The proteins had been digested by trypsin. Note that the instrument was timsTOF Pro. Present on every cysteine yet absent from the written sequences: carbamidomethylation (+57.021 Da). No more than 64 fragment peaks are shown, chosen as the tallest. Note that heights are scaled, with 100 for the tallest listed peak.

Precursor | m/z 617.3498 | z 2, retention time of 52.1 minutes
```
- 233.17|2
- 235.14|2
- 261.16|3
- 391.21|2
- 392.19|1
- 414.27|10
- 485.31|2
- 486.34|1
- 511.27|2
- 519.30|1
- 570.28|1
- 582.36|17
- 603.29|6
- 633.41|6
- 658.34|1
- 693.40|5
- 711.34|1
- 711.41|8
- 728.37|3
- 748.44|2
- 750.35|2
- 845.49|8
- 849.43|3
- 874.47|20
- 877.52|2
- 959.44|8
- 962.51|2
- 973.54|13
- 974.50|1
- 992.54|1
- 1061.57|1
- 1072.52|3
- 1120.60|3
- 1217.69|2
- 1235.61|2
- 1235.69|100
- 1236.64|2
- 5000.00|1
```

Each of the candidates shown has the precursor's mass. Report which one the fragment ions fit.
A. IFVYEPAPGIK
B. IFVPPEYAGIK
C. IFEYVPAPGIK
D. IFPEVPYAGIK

Candidate A. The b and y ions that match come to 9 for A, 5 for B, 7 for C and 4 for D.

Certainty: very strong
Matched peaks: 233.17 -> a2; 261.16 -> b2; 414.27 -> y4; 485.31 -> y5; 582.36 -> y6; 693.40 -> y7-H2O; 711.41 -> y7; 874.47 -> y8; 973.54 -> y9; 974.50 -> b9; 1120.60 -> y10